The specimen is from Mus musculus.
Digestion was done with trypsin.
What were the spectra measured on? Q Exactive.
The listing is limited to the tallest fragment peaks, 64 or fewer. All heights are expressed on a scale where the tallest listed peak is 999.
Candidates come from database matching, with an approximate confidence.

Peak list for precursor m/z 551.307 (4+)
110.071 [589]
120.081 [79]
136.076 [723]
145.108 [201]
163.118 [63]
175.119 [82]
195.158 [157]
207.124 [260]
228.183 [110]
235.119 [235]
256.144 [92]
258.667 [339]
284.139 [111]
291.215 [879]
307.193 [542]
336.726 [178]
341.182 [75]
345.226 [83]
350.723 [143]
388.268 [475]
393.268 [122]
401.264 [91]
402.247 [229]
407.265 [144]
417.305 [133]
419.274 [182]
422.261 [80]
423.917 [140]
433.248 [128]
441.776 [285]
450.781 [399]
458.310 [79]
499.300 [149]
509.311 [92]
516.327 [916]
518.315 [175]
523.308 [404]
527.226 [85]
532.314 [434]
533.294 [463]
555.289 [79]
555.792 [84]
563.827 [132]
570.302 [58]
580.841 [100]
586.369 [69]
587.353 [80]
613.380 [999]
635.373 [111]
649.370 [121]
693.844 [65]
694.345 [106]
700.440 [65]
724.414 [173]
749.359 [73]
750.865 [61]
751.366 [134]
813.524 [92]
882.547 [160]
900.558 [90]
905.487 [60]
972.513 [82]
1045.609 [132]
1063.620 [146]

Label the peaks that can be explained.
y1 at 291.22 | y2 at 419.27 | y3 at 516.33 | y3^2 at 258.67 | y4 at 613.38 | y4^2 at 307.19 | y6 at 905.49 | y8^2 at 570.30 | b1 at 417.31 | b3 at 700.44 | b3^2 at 350.72 | b4 at 813.52 | b4^2 at 407.27 | b5 at 900.56 | b5^2 at 450.78 | b6 at 1063.62 | b6^2 at 532.31 | b7^2 at 580.84 | b8^2 at 649.37 | b8^3 at 433.25 | y2-H2O at 401.26 | y2-NH3 at 402.25 | y3-NH3 at 499.30 | y5-H2O at 724.41 | b5-H2O at 882.55 | b5-H2O^2 at 441.78 | b6-H2O at 1045.61 | b6-H2O^2 at 523.31 | int. PH-CO at 207.12 | int. PH at 235.12 | int. PW-CO at 256.14 | int. PW at 284.14 | int. PHYE at 527.23 | imm H at 110.07 | imm Y at 136.08 | cleaved tag at 145.11

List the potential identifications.
(itraq4)-K(itraq4)PWLSYPHYEPPQK(itraq4), 99%

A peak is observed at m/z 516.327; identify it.
The m/z 516.327 peak is y3, meaning the last 3 residues (PQK), charge 1+.